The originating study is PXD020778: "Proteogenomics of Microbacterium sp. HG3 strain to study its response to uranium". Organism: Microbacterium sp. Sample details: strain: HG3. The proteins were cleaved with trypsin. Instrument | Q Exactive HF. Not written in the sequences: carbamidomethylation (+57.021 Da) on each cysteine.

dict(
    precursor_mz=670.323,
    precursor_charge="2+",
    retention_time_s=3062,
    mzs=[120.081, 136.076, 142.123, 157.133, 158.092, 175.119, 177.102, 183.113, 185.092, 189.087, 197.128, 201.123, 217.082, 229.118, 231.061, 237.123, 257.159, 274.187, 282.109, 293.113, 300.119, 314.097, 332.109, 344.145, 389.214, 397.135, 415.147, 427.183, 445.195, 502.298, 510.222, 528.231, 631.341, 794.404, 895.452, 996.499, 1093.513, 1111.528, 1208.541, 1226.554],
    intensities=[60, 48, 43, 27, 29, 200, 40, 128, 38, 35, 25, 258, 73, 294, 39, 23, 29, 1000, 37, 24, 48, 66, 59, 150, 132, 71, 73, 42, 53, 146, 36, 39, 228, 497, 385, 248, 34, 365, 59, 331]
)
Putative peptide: IDDTTYEIDVR
Estimated confidence: 0.99
Matched intensity: 88%
Neutral mass: 1338.631 Da
Ion assignments: Imm-Y (136.08), y1-NH3+ (158.09), y1+ (175.12), int(DT-CO) (189.09), a2+ (201.12), int(DT) (217.08), b2+ (229.12), int(DD) (231.06), y2-NH3+ (257.16), y2+ (274.19), int(YE) (293.11), int(DDT-H2O) (314.10), int(DDT) (332.11), b3+ (344.15), y3+ (389.21), b4-H2O+ (427.18), b4+ (445.20), y4+ (502.30), b5-H2O+ (528.23), y5+ (631.34), y6+ (794.40), y7+ (895.45), y8+ (996.50), y9-H2O+ (1093.51), y9+ (1111.53), y10-H2O+ (1208.54), y10+ (1226.55)